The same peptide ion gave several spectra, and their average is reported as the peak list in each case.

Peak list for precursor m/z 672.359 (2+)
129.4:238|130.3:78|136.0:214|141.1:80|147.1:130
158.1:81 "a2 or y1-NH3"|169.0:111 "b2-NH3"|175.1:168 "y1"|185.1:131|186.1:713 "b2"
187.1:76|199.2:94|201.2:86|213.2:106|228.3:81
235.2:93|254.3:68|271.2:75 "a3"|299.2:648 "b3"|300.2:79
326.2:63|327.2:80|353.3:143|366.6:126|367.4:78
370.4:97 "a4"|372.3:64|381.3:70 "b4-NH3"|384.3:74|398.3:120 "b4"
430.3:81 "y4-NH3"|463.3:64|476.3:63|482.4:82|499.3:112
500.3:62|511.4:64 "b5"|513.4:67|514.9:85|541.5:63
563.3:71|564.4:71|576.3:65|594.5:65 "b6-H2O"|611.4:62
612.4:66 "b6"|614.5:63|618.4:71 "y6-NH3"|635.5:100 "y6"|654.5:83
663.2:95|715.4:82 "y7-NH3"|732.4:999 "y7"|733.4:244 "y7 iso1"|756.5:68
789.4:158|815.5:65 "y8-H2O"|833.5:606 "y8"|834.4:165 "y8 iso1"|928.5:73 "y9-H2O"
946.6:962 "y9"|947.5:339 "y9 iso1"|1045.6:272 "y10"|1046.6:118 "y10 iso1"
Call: ANLVLTPGMNASR, probability 99%
Mods: none
Formula: C56H98N18O18S
Monoisotopic mass: 1342.7027 Da
Order taken from the database: A1-N2, G8-S12

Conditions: Taxonomy: Zea mays. The experiment used HCD for fragmentation. Fragments were measured at unit resolution, so match them within 0.5 m/z.